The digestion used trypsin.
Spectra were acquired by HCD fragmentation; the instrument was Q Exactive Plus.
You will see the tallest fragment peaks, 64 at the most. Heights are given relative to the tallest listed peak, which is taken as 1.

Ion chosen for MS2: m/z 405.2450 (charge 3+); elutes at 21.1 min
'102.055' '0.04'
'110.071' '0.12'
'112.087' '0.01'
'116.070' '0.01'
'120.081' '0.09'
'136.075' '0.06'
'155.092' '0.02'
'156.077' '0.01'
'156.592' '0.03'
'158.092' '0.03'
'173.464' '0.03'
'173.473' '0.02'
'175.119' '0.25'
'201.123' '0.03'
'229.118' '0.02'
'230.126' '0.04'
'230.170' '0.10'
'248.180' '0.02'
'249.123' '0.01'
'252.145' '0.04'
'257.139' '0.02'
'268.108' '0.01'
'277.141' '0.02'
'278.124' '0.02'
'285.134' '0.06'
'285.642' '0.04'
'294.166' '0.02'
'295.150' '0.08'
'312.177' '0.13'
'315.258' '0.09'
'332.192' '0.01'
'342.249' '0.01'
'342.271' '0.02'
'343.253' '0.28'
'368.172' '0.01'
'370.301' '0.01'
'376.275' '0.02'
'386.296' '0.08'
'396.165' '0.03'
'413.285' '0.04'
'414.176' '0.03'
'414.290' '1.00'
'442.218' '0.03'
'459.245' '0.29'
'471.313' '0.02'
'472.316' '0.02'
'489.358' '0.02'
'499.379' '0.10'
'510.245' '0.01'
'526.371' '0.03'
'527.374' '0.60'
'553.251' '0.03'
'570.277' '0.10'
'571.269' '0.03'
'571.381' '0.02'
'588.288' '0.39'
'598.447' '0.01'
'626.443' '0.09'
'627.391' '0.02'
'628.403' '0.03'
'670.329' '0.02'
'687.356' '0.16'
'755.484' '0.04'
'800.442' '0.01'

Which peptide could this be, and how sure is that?
(tmt)-IAIVEFHR
Certainty: 99%

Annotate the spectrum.
| m/z | ion |
|---|---|
| 102.055 | immonium E |
| 110.071 | immonium H |
| 112.087 | immonium R-NH3 |
| 120.081 | immonium F |
| 156.592 | y2^2+ |
| 158.092 | y1-NH3 |
| 175.119 | y1 |
| 201.123 | internal VE-CO |
| 229.118 | internal VE |
| 230.126 | y3^2+ |
| 230.170 | tag ion |
| 257.139 | internal FH-CO |
| 285.134 | internal FH |
| 285.642 | y4-H2O^2+ |
| 294.166 | y2-H2O |
| 295.150 | y2-NH3 |
| 312.177 | y2 |
| 315.258 | a1 |
| 343.253 | b1 |
| 386.296 | a2 |
| 396.165 | internal EFH-H2O |
| 414.176 | internal EFH |
| 414.290 | b2 |
| 442.218 | y3-NH3 |
| 459.245 | y3 |
| 499.379 | a3 |
| 527.374 | b3 |
| 570.277 | y4-H2O |
| 588.288 | y4 |
| 598.447 | a4 |
| 626.443 | b4 |
| 670.329 | y5-NH3 |
| 687.356 | y5 |
| 755.484 | b5 |
| 800.442 | y6 |

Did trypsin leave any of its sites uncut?
Missed cleavages: none.

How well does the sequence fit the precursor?
Computed m/z 405.2467, giving -4.1 ppm error.